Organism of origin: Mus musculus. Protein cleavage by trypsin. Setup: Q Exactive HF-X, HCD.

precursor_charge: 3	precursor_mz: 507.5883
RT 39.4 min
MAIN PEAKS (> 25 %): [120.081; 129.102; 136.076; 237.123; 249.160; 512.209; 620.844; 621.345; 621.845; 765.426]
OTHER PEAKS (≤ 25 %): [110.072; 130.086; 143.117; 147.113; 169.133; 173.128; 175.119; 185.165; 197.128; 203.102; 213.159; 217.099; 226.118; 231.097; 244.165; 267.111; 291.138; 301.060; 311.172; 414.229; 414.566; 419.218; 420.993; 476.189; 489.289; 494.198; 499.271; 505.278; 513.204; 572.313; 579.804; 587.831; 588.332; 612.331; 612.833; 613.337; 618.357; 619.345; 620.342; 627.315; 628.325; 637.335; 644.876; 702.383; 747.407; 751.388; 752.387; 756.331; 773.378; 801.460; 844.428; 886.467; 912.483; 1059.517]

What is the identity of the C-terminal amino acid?
Residue: lysine (K).

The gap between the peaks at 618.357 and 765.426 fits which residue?
The step is 147.069; phenylalanine (F) has residue mass 147.068 and matches it.

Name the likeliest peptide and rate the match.
HEASSPFFSDRLK [near certain]

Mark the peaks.
H immonium = 110.072 | F immonium = 120.081 | y1-H2O = 129.102 | y1-NH3 = 130.086 | y1 = 147.113 | b2 = 267.111 | b5-H2O = 494.198 | y8^2+ = 505.278 | b5 = 512.209 | y5 = 618.357 | b7 = 756.331 | y6 = 765.426